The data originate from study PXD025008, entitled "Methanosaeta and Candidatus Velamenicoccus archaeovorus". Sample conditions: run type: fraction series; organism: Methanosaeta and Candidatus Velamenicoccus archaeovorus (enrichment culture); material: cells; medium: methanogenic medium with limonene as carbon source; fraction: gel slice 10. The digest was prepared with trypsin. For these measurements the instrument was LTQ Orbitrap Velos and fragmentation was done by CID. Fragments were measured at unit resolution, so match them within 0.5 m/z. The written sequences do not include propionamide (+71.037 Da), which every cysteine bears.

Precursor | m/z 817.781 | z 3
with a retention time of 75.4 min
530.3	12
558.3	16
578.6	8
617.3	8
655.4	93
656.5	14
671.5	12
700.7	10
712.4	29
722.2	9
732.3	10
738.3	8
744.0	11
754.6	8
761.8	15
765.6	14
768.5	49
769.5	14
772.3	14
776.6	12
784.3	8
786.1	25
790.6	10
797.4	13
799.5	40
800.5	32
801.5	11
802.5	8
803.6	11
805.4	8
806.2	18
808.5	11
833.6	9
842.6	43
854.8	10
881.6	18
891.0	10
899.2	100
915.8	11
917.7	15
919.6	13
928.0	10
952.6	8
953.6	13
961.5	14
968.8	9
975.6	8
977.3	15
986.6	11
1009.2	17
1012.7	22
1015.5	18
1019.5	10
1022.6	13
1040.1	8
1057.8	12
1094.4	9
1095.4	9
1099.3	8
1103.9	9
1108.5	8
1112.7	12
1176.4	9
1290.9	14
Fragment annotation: y5 (558.3), y6 (655.4), y7 (768.5), y8 (881.6), b9 (961.5), b10 (1108.5), b13++ (712.4), b14++ (786.1), b15++ (842.6), b16++ (899.2), b20++ (1103.9), b15-H2O++ (833.6), y6 isotope (656.5), y7 isotope (769.5)
Best candidate: VYVGDLKGEFISDFILPALQAR (0.90)
Modifications: none
Explained intensity: 42%
Bond coverage: 8 of 21
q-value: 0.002
Precursor neutral mass: 2450.321 Da
Residues the ladder does not order: V1-E9, I11-D13, A18-Q20, A21-R22